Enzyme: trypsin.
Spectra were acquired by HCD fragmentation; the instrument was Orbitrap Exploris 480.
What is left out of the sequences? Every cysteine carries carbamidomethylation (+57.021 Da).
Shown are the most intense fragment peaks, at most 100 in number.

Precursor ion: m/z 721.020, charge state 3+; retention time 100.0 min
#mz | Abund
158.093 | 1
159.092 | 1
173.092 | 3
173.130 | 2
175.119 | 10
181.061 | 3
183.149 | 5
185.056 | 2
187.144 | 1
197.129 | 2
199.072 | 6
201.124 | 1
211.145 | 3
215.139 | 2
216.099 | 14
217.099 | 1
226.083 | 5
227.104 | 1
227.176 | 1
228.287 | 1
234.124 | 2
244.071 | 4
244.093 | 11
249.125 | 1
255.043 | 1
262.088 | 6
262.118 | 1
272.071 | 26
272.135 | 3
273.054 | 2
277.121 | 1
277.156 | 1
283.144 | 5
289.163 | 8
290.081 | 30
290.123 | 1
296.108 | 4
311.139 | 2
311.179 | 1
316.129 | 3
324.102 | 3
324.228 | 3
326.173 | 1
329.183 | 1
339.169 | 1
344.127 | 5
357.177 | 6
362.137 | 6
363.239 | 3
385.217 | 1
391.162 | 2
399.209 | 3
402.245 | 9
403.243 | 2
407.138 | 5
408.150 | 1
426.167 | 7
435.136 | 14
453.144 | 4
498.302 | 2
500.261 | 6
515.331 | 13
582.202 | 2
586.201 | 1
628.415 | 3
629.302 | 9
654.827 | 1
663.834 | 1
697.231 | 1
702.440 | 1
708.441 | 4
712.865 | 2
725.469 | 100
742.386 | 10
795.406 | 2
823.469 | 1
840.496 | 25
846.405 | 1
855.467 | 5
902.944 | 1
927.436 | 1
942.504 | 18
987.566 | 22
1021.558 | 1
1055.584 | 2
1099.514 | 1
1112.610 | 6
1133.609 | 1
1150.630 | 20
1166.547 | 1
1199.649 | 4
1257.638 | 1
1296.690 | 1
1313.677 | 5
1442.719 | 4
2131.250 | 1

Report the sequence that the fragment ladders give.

For the precursor at m/z 721.020 in charge state 3+, the neutral mass is 2160.038 Da.

y fragments, read from the C-terminus, starting with one water and one proton (19.018):
y1 175.119: +156.101 = R
y3 399.209: +224.090 = maybe H + S; order not shown
y4 500.261: +101.052 = T
y5 629.302: +129.041 = E
y6 742.386: +113.084 = L/I
y7 855.467: +113.081 = L/I
y8 942.504: +87.037 = S
y9 1055.584: +113.080 = L/I
y10 1112.610: +57.026 = G
y11 1199.649: +87.039 = S
y12 1313.677: +114.028 = N
y13 1442.719: +129.042 = E
From the end of the y ladder to the whole peptide (MH+): 718.33 = a gap that this step does not resolve

In the b series, reading runs from the N-terminus and begins at a proton (1.007):
b2 244.093: +243.086 = maybe D + Q, or E + N, or G + W; order not shown
b3 357.177: +113.084 = L/I

Across the two ladders, b 357.177 to the complement of y 1442.719: 362.16 = a gap that this step does not resolve

These singly charged ions give only part of the sequence: <243.086>L<362.16>ENSGLSLLET<224.090>R. Any L could be I.

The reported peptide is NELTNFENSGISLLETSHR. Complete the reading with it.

243.086 = NE (calculated 243.086)
362.16 = TNF (calculated 362.159)
224.090 = SH (calculated 224.091)
The peptide's calculated mass is 2160.045 Da.

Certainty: confident
Explained peaks:
y8	942.504
a2	216.099
b2	244.093
y1	175.119
y6	742.386
y5	629.302
y4	500.261
y10	1112.610
b3	357.177
y12	1313.677
b2-H2O	226.083
y7	855.467
y11	1199.649
y13	1442.719
y3	399.209
int. NFE	391.162
y9	1055.584
y13-H2O²⁺	712.865
y14²⁺	795.406
a3	329.183
b3-H2O	339.169
y16²⁺	902.944
y1-NH3	158.093
Probably co-isolated: ECYFDPILLNR/2 at m/z 720.35, with y2 289.163, b2 290.081, y3 402.245, b3 453.144, y4 515.331, y5 628.415, y6 725.469, y7 840.496, y8 987.566, y9 1150.630